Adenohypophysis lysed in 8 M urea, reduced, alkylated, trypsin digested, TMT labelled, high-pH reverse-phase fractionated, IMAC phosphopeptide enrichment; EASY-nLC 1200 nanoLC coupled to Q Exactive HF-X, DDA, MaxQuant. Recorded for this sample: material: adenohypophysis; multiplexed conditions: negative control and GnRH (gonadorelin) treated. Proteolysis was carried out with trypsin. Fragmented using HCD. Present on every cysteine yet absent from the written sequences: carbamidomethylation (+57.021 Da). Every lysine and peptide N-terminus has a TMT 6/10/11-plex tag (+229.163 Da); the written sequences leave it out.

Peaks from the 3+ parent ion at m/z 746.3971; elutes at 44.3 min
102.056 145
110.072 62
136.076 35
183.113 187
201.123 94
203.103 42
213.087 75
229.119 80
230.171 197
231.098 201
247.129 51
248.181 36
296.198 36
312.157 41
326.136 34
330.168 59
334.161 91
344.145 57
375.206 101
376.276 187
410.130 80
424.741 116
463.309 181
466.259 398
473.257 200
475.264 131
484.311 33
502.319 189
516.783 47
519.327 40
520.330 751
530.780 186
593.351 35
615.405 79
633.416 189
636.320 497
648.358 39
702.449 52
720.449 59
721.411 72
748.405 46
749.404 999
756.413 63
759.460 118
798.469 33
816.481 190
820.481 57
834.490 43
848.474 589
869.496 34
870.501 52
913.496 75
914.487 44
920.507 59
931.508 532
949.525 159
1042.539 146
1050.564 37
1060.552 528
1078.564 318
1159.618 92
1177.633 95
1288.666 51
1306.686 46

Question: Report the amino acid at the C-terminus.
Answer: Lysine, symbol K.

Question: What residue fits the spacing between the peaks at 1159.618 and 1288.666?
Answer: The gap is 129.048, which matches glutamate (E), residue mass 129.043.

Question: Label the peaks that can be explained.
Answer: 102.06: immonium E, 136.08: immonium Y, 183.11: int VT-H2O, 201.12: int VT, 203.10: int TE-CO, 213.09: int TE-H2O, 229.12: int EV, 230.17: whole tag, 231.10: int TE, 312.16: int VTE-H2O, 326.14: int VEN(-17.03), 330.17: int VTE, 376.28: y1, 463.31: y2, 466.26: y8++, 473.26: b3, 502.32: y3-H2O, 520.33: y3, 530.78: y9++, 615.41: y4-H2O, 633.42: y4, 636.32: b4, 720.45: y5, 721.41: a5, 749.40: b5, 759.46: y6-H2O, 816.48: y7-H2O, 820.48: a6, 834.49: y7, 848.47: b6, 913.50: y8-H2O, 914.49: y8-NH3, 931.51: y8, 949.53: b7, 1042.54: y9-H2O, 1050.56: a8, 1060.55: y9, 1078.56: b8, 1159.62: y10, 1177.63: b9, 1288.67: y11, 1306.69: b10

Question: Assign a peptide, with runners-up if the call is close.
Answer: GADYLVTEVEN(-17.03)GGSLGSK (90%)

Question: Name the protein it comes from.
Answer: Pyruvate kinase PKM (Pkm, P11980), residues 189 to 206 (shared; other genes: 4).

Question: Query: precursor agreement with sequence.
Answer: That is an error of +2.9 ppm, since the calculated m/z is 746.3949.